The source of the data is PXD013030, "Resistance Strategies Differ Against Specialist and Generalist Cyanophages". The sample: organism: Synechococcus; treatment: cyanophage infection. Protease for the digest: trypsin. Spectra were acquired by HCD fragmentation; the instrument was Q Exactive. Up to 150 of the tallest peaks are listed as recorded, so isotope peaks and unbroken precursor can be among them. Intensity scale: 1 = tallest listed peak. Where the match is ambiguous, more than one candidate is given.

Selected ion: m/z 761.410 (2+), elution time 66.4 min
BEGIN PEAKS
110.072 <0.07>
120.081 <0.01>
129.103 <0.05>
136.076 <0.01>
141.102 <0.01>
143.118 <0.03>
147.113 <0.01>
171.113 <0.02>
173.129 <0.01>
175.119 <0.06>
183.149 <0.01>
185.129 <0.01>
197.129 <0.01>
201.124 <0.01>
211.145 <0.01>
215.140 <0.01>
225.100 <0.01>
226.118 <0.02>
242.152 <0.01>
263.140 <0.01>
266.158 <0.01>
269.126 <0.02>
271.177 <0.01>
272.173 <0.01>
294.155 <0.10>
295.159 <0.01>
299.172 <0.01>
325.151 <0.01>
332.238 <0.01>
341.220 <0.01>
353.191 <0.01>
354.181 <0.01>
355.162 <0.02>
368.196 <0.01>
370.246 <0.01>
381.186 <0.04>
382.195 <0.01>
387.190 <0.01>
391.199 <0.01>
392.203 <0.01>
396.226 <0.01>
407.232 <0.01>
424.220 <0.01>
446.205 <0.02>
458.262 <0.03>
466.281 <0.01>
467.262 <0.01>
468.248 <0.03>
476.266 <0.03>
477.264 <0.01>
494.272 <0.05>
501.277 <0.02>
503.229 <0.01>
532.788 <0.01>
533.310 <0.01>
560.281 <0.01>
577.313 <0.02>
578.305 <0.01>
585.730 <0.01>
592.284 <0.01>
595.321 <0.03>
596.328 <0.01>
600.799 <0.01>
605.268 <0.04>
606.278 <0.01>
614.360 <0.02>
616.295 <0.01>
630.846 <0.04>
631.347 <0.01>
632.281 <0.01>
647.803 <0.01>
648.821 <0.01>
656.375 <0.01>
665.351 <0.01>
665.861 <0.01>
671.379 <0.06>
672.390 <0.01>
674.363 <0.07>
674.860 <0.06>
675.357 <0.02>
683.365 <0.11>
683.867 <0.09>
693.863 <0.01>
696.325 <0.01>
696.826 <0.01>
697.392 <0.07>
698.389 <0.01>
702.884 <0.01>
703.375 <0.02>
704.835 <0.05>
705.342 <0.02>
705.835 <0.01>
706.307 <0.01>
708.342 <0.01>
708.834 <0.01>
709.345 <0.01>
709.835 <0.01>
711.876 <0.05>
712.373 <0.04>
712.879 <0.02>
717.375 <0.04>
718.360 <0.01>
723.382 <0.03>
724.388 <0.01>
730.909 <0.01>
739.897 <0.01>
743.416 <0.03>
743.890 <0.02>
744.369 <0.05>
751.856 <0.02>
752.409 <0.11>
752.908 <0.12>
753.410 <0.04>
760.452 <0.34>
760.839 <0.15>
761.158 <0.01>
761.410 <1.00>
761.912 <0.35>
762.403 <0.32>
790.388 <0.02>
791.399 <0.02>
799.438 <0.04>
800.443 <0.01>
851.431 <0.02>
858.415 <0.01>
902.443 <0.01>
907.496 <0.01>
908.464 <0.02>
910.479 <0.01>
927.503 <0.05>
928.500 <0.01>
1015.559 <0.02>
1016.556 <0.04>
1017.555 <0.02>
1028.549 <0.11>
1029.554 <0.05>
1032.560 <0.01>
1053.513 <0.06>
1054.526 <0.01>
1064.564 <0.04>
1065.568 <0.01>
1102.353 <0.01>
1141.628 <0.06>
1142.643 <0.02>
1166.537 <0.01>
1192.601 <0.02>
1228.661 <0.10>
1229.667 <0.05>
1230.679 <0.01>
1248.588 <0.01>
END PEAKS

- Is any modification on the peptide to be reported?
  No.

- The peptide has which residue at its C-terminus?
  Valine, symbol V.

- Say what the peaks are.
  458.262 y5 | 614.360 y6 | 671.379 y7 | 799.438 y8 | 927.503 y9 | 1028.549 y10 | 1141.628 y11 | 1228.661 y12 | 683.365 y13^2+ | 711.876 y14^2+ | 294.155 b3 | 381.186 b4 | 494.272 b5 | 595.321 b6 | 723.382 b7 | 851.431 b8 | 908.464 b9 | 1064.564 b10 | 532.788 b10^2+ | 630.846 b12^2+ | 674.363 b13^2+ | 702.884 b14^2+ | 910.479 y9-NH3 | 703.375 y14-NH3^2+ | 476.266 b5-H2O | 577.313 b6-H2O | 353.191 b7-H2O^2+ | 665.351 b13-H2O^2+ | 693.863 b14-H2O^2+ | 129.103 a2 | 266.158 a3 | 466.281 a5 | 752.409 p-H2O^2+ | 752.908 p-NH3^2+ | 761.410 p^2+ | 173.129 int. SL-CO | 197.129 int. PV | 201.124 int. SL | 215.140 int. LT | 225.100 int. HS | 110.072 immonium H | 295.159 b3 isotope | 596.328 b6 isotope | 631.347 b12^2+ isotope | 674.860 b13^2+ isotope | 675.357 b13^2+ 2nd isotope | 683.867 y13^2+ isotope | 712.373 y14^2+ isotope | 712.879 y14^2+ 2nd isotope | 724.388 b7 isotope | 753.410 p-NH3^2+ isotope | 761.912 p^2+ isotope | 800.443 y8 isotope | 928.500 y9 isotope | 1029.554 y10 isotope | 1065.568 b10 isotope | 1229.667 y12 isotope | 1230.679 y12 2nd isotope

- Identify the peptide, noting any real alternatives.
  VGHSLTQQGRPVSGV (prob. 99%)

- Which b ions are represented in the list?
  b3, b4, b5, b6, b7, b8, b9, b10, b12, b13 and b14.